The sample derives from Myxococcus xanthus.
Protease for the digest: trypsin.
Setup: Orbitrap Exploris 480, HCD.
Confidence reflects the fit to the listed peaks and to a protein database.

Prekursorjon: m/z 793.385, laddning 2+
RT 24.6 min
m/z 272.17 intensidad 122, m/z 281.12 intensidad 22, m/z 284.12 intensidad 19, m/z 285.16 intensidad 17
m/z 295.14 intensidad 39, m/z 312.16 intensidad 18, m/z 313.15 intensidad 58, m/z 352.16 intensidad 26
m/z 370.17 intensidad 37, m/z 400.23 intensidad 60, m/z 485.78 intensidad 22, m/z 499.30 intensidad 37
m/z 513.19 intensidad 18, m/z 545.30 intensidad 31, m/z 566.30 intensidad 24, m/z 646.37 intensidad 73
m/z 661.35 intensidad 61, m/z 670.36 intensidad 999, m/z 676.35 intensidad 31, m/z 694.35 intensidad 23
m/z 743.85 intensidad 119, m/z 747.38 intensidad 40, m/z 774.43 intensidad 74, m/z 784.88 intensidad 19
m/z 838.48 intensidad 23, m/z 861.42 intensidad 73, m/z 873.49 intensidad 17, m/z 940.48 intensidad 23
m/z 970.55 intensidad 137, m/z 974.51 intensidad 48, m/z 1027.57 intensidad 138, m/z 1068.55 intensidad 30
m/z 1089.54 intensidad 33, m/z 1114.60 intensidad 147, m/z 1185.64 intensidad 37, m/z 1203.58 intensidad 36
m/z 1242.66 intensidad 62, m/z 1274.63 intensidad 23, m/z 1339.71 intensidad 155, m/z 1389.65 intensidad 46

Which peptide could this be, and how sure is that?
VPDANDLNAMGEALR
Assignment confidence: 0.99
Next best: n/a

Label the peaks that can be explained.
b3 = 312.16, y5 = 545.30, y6 = 676.35, y14++ = 743.85, y7 = 747.38, y8 = 861.42, y9 = 974.51, y10 = 1089.54, y11 = 1203.58, y13 = 1389.65
Probably co-isolated: FVPGASGPVQFVQPR (2+, m/z 793.43): y2 = 272.17, y3 = 400.23, y4 = 499.30, y5 = 646.37, y6 = 774.43, y7 = 873.49, y8 = 970.55, y9 = 1027.57, y10 = 1114.60, y11 = 1185.64, y12 = 1242.66, y13 = 1339.71